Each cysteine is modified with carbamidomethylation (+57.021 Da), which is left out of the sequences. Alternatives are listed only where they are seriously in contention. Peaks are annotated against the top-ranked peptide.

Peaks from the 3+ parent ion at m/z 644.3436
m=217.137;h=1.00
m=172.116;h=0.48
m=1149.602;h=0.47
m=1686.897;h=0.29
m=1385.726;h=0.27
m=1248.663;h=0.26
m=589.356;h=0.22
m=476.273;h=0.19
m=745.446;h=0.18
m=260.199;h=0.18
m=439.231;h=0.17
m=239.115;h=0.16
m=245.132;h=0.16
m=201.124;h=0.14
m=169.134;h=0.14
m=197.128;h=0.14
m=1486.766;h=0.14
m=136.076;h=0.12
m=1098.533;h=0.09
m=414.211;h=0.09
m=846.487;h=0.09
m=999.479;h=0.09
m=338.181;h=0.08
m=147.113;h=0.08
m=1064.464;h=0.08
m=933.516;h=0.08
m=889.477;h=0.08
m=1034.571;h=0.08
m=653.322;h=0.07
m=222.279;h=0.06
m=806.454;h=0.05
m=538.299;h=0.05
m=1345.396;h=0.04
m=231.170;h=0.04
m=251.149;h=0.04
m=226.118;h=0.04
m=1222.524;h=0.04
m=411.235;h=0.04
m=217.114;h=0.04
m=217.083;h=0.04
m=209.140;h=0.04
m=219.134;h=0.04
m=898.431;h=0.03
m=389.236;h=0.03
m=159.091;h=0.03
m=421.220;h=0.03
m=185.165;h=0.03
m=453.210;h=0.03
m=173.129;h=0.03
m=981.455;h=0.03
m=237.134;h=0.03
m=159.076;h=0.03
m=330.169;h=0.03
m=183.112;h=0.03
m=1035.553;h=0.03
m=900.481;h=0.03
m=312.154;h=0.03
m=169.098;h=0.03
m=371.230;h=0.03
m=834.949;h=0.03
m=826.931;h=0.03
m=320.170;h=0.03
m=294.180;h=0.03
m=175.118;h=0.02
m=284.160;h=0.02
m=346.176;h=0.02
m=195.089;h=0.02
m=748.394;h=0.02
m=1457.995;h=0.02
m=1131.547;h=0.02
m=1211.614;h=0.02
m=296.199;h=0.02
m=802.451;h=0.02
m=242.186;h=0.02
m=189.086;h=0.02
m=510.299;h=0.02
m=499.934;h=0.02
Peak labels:
m/z 147.113: y1 +K
m/z 260.199: y2 +L
m/z 389.236: y3 +E
m/z 476.273: y4 +S
m/z 589.356: y5 +L
m/z 745.446: y7 +GV
m/z 846.487: y8 +T
m/z 933.516: y9 +S
m/z 1034.571: y10 +T
m/z 1149.602: y11 +D
m/z 1248.663: y12 +V
m/z 1385.726: y13 +H
m/z 1486.766: y14 +T
m/z 1686.897: y16 +TV
m/z 900.481: y17²⁺ +I
m/z 245.132: b2 +MI
m/z 346.176: b3 +T
m/z 242.186: y2-H2O
m/z 371.230: y3-H2O
m/z 834.949: y16-H2O²⁺
m/z 217.137: a2
m/z 159.076: internal TG
m/z 173.129: internal TV-CO
m/z 183.112: internal TV-H2O
m/z 189.086: internal TS
m/z 201.124: internal TV
m/z 209.140: internal HV-CO
m/z 217.083: internal DT
m/z 237.134: internal HV
m/z 239.115: internal TH
m/z 320.170: internal VTH-H2O
m/z 338.181: internal VTH
m/z 439.231: internal TVTH
m/z 453.210: internal THVD
Best candidate: MITVTHVDTSTGVLSELK, high, 99%
Modifications: none
Elemental formula: C83H143N21O29S
Theoretical neutral mass: 1930.0081 Da
Precursor mass error: +0.4 ppm
Cleavages seen: 16 of 17
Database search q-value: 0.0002
Taxon: Verticillium dahliae
Residues the ladder does not order: G12-V13

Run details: Sample: Verticillium dahliae JR2. The sample was digested using trypsin. The instrument in this experiment was Q Exactive HF. Where isotope peaks gave a fragment's charge, it was converted to its singly charged m/z.